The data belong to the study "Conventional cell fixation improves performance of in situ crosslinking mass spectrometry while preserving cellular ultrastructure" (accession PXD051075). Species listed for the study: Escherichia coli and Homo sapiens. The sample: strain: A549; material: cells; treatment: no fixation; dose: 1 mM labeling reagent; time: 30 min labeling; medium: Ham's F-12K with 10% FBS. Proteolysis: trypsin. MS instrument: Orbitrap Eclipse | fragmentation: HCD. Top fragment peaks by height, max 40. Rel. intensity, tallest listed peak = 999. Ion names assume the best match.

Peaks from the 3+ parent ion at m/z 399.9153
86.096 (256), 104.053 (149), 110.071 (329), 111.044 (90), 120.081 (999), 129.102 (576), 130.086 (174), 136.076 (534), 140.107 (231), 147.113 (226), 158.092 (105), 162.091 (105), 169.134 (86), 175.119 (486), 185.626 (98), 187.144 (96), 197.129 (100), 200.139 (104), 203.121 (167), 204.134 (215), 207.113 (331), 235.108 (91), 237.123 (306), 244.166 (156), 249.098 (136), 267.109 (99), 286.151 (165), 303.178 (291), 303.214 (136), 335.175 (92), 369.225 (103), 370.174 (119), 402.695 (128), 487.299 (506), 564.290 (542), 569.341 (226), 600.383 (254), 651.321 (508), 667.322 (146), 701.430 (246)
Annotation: immonium L/I at 86.096, y1-NH3 at 158.092, y1 at 175.119, b2 at 200.139, y2-NH3 at 286.151, y2 at 303.178, y3 at 487.299, y4 at 600.383, y5 at 701.430
Peptide: AKTPVTLK(+56.03)QR
Confidence: 90%
Theoretical neutral mass: 1196.7241 Da
Error: -0.0 ppm
Share of listed intensity explained: 25%
Backbone bonds with an ion: 6 of 9
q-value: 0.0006
Protein match: Lamina-associated polypeptide 2, isoforms beta/gamma (TMPO, P42167)
Species: Homo sapiens
Neutral mass: 1196.724 Da